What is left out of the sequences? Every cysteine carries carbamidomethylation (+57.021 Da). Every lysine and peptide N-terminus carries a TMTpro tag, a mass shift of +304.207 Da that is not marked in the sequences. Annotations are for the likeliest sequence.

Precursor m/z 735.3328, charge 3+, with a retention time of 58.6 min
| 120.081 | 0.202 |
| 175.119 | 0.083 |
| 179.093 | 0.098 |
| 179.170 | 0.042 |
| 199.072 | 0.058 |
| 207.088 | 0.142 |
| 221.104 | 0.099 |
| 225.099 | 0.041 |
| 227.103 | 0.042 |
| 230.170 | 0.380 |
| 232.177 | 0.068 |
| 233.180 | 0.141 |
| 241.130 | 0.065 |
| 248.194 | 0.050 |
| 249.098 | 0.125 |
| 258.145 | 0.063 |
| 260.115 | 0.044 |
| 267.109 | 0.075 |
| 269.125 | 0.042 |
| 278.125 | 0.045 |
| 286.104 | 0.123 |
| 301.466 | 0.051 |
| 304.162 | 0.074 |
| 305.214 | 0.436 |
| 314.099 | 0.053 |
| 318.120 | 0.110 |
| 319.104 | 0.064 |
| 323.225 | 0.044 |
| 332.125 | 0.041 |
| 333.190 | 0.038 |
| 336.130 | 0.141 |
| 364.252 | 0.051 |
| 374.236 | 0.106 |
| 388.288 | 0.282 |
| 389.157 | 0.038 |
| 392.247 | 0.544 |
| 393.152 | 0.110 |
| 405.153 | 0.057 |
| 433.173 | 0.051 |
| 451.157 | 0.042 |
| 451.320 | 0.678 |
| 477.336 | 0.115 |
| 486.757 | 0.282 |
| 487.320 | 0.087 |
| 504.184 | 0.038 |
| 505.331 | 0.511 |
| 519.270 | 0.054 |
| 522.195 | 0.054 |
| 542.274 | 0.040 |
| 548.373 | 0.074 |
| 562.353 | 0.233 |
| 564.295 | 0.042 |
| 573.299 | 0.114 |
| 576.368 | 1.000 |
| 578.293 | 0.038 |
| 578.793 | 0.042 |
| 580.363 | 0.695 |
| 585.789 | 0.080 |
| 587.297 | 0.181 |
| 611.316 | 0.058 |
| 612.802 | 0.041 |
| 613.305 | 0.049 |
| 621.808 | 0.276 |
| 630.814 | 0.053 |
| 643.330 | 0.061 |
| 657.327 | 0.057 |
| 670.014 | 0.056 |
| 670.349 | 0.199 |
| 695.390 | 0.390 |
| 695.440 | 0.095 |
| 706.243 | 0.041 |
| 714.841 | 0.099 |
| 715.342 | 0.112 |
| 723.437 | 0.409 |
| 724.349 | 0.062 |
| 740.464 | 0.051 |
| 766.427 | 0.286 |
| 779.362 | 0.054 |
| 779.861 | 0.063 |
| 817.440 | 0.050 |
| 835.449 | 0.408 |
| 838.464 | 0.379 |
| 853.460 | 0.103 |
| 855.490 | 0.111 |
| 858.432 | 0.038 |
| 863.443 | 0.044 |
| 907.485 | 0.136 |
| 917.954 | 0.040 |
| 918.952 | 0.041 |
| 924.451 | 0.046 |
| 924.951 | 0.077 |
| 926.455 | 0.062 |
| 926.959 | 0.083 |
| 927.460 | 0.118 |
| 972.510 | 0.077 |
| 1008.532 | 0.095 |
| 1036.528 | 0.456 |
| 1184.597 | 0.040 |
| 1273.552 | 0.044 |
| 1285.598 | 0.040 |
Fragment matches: F immonium (120.081); internal EH-18 (249.098); internal EH (267.109); cleaved tag (305.214); a1 (364.252); b1 (392.247); y1 (451.320); a2 (477.336); y6-98^2+ (486.757); b2-18 (487.320); b2 (505.331); a3 (548.373); y2-18 (562.353); b3 (576.368); y2 (580.363); b8-98^2+ (587.297); y3 (695.390); a4 (695.440); b4 (723.437); y4 (766.427); y5-98 (835.449); b5 (838.464); b6-98 (907.485); y6-98 (972.510); b7-98 (1036.528)
Assignment: SLAFDS[Phospho]EHS[Phospho]ADEK, very high, 99%
Elemental formula: C76[13C]14H142N18[15N]4O37P2; Calculated mass: 2202.9733 Da; Precursor mass error: +1.5 ppm; Bonds covered: 9 of 12; Protein match: Histone-lysine N-methyltransferase, H3 lysine-36 specific (Nsd1, O88491); Protein's organism: Mus musculus; Residues whose order the peaks leave open: S6-S9

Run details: Derived from Mus musculus. Sample details: run type: fraction series; material: leukemia cells from xenograft; health: CRLF2-rearranged Ph-like B-cell acute lymphoblastic leukemia; treatment: ruxolitinib in vivo; extract: TiO2 phosphopeptide enrichment; mixed channels: ruxolitinib 0, 3, 7, 28, 56 days in two xenograft models; fraction: 10. Cleaved with trypsin. Mass spectrometer Q Exactive HF, fragmentation HCD.